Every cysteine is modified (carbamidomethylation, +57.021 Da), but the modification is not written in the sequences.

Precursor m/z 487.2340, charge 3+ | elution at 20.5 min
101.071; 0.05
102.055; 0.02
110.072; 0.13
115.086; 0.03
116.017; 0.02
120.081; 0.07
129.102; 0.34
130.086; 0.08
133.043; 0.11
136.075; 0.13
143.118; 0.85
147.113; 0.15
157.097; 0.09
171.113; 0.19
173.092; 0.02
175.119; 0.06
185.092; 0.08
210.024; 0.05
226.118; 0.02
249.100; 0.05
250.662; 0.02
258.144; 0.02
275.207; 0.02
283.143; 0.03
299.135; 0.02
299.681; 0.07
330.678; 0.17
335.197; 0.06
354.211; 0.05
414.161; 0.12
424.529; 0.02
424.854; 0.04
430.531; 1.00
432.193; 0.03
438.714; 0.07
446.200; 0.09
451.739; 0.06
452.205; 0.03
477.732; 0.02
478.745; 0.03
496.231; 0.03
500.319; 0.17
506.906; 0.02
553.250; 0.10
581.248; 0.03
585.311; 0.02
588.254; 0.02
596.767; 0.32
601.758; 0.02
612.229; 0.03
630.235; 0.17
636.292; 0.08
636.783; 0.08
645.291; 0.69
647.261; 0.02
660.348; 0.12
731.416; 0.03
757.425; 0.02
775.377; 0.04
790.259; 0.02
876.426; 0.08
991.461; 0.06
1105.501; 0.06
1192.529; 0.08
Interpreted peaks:
m/z 101.071: immonium Q
m/z 129.102: y1-H2O+
m/z 130.086: y1-NH3+
m/z 133.043: immonium C(cam)
m/z 143.118: a2+
m/z 147.113: y1+
m/z 157.097: internal-PS-CO
m/z 171.113: b2+
m/z 185.092: internal-PS
m/z 226.118: internal-PQ
m/z 250.662: y4++
m/z 275.207: y2+
m/z 299.135: internal-PSN
m/z 330.678: y5++
m/z 354.211: internal-PQK
m/z 414.161: internal-PSND
m/z 430.531: y11+++
m/z 438.714: y7++
m/z 452.205: b5-NH3+
m/z 496.231: y8++
m/z 500.319: y4+
m/z 553.250: y9++
m/z 588.254: y10-NH3++
m/z 596.767: y10++
m/z 630.235: internal-PSNDTD
m/z 636.292: y11-H2O++
m/z 636.783: y11-NH3++
m/z 645.291: y11++
m/z 660.348: y5+
m/z 775.377: y6+
m/z 876.426: y7+
m/z 991.461: y8+
m/z 1105.501: y9+
m/z 1192.529: y10+
Best match: GLPSNDTDCPQKK
Match confidence: 99%
Also possible: none
Chemical formula: C59H98N18O23S | Monoisotopic mass: 1458.6773 Da | Mass error: +2.0 ppm | Intensity explained: 82% | Cleavages seen: 10 of 12 | Source protein: Zinc finger protein 343 (ZNF343, Q6P1L6) | Taxon: Homo sapiens | Residues whose order the peaks leave open: G1-L2, P10-Q11

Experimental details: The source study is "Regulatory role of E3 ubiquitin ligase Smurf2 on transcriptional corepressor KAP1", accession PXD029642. Taxon: Homo sapiens. Sample conditions: strain: HEK293T; material: cells; genotype: FLAG-KAP1 overexpression. Cleavage enzyme: trypsin. Recorded with HCD fragmentation (instrument: Q Exactive).